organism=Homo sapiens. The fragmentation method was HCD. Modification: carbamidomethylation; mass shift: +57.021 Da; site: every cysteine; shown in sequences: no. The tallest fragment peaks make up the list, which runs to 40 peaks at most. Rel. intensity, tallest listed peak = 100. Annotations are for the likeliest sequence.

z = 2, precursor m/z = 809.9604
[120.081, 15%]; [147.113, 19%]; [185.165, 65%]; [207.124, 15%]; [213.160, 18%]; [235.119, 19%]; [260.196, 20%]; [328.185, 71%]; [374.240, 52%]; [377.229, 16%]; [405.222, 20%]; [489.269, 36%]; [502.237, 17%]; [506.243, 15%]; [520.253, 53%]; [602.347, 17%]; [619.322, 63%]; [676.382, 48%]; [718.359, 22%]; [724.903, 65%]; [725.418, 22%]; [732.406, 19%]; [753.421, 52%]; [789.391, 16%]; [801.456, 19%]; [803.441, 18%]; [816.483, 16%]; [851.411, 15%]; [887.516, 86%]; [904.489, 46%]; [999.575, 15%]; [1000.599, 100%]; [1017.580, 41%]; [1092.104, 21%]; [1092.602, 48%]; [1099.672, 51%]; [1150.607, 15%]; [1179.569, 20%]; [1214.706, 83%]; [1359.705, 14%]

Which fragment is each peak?
* 147.113 = y1 +K
* 260.196 = y2 +L
* 374.240 = y3 +N
* 489.269 = y4 +N[Deamidated]
* 602.347 = y5 +L
* 816.483 = y7 +TL
* 887.516 = y8 +A
* 1000.599 = y9 +L
* 1099.672 = y10 +V
* 1214.706 = y11 +D
* 676.382 = y12++ +H
* 724.903 = y13++ +P
* 753.421 = y14++ +G
* 405.222 = b4
* 520.253 = b5 +D
* 619.322 = b6 +V
* 732.406 = b7 +L
* 803.441 = b8 +A
* 904.489 = b9 +T
* 1017.580 = b10 +L
* 1359.705 = b13 +LN[Deamidated]N
* 502.237 = b5-H2O
* 999.575 = b10-H2O
* 377.229 = a4
* 801.456 = parent-NH3++
* 185.165 = int. VL-CO
* 207.124 = int. PH-CO
* 213.160 = int. VL
* 235.119 = int. PH
* 328.185 = int. DVL

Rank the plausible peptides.
IGPHDVLATLLN[Deamidated]NLK
Match probability: 0.95